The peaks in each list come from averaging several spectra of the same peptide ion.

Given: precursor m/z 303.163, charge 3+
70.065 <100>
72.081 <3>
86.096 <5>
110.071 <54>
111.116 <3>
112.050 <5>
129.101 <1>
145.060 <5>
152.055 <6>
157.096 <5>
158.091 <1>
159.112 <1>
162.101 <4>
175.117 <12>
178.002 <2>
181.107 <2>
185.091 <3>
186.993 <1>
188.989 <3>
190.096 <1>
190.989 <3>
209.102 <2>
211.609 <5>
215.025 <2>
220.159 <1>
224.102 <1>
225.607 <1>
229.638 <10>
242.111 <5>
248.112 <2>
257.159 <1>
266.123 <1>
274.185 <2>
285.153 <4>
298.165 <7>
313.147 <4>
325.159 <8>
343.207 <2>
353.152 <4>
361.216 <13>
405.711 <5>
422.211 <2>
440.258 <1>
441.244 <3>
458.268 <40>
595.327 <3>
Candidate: SQPHPSVR - 0.98
Molecular formula: C38H62N14O12 | Intensity explained: 77% | Bonds covered: 5 of 7 | From protein: UPF0739 protein C1orf74 homolog (Q9DAE8) | Protein positions: 114-121 | Order taken from the database: S1-P3
Peak labels:
* 70.07 = imm. P
* 72.08 = imm. V
* 110.07 = imm. H
* 157.10 = int(PS-CO)
* 158.09 = y1-NH3
* 175.12 = y1
* 185.09 = int(PS)
* 225.61 = b4++
* 229.64 = y4++
* 257.16 = y2-NH3
* 274.19 = y2
* 285.15 = a3
* 298.17 = y5++
* 313.15 = b3
* 343.21 = y3-H2O
* 361.22 = y3
* 440.26 = y4-H2O
* 441.24 = y4-NH3
* 458.27 = y4
* 595.33 = y5

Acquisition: The sample originates from Mus musculus. Fragmentation was carried out by HCD.